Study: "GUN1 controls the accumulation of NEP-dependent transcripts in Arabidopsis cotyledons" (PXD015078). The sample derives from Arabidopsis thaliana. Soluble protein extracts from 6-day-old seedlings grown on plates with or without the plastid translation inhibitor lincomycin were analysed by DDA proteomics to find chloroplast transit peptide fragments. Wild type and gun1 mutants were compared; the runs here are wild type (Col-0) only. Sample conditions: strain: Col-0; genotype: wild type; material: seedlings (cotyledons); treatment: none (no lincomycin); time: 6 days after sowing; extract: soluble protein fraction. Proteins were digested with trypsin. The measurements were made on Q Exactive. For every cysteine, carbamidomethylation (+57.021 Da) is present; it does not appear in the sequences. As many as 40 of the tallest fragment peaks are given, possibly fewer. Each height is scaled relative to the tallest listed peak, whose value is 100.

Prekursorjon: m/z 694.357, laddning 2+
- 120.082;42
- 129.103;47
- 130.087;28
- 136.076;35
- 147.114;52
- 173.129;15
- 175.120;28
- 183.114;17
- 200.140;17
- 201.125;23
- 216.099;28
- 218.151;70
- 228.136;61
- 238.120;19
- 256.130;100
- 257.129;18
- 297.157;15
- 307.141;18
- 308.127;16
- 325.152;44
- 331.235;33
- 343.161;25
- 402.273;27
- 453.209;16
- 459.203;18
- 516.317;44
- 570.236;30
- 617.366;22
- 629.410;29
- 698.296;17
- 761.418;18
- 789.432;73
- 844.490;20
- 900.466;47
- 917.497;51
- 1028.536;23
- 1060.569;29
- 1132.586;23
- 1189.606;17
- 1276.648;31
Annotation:
  147.114 y1
  218.151 y2
  331.235 y3
  402.273 y4
  516.317 y5
  629.410 y6
  789.432 y7
  917.497 y8
  1132.586 y10
  256.130 b2
  343.161 b3
  129.103 y1-H2O
  130.087 y1-NH3
  200.140 y2-H2O
  201.125 y2-NH3
  900.466 y8-NH3
  1028.536 y9-NH3
  238.120 b2-H2O
  325.152 b3-H2O
  453.209 b4-H2O
  228.136 a2
  216.099 int(SQ)
  459.203 int(CLNA)
Suggested sequence: [Formyl]-NLSQQCLNALAK (confidence 90%)
Bonds covered: 10 of 11
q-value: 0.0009
Neutral mass: 1386.699 Da